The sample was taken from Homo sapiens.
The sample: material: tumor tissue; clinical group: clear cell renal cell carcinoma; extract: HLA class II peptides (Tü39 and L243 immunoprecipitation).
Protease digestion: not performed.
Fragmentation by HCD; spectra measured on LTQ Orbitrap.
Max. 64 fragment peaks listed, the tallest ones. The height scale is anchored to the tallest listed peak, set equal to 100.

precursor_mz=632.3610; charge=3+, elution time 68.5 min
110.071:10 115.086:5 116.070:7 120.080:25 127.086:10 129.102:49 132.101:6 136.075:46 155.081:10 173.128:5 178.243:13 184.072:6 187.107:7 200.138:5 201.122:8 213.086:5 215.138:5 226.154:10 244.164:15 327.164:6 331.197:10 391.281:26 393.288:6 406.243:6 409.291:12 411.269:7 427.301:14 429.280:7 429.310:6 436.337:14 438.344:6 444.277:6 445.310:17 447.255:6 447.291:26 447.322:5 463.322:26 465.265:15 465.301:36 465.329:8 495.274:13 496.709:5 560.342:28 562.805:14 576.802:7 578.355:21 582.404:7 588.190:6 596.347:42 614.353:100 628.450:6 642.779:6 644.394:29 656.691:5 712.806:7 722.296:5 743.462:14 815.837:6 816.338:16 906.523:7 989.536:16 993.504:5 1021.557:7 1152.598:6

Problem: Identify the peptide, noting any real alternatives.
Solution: KARLIYEDYVSILSPK (near certain)

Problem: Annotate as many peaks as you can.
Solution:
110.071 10 ?
115.086 5 ?
116.070 7 ?
120.080 25 ?
127.086 10 ?
129.102 49 y1-18
132.101 6 ?
136.075 46 Imm-Y
155.081 10 ?
173.128 5 ?
178.243 13 ?
184.072 6 ?
187.107 7 ?
200.138 5 b2
201.122 8 ?
213.086 5 ?
215.138 5 ?
226.154 10 y2-18
244.164 15 y2
327.164 6 ?
331.197 10 y3
391.281 26 ?
393.288 6 ?
406.243 6 ?
409.291 12 ?
411.269 7 ?
427.301 14 ?
429.280 7 ?
429.310 6 ?
436.337 14 ?
438.344 6 ?
444.277 6 y4
445.310 17 ?
447.255 6 ?
447.291 26 ?
447.322 5 ?
463.322 26 ?
465.265 15 ?
465.301 36 ?
465.329 8 ?
495.274 13 b8(2+)
496.709 5 ?
560.342 28 ?
562.805 14 ?
576.802 7 b9(2+)
578.355 21 ?
582.404 7 b5
588.190 6 ?
596.347 42 ?
614.353 100 ?
628.450 6 ?
642.779 6 ?
644.394 29 y6
656.691 5 ?
712.806 7 ?
722.296 5 ?
743.462 14 y7
815.837 6 ?
816.338 16 ?
906.523 7 y8
989.536 16 b8
993.504 5 ?
1021.557 7 y9
1152.598 6 b9

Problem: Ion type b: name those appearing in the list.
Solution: b2, b5, b8 and b9.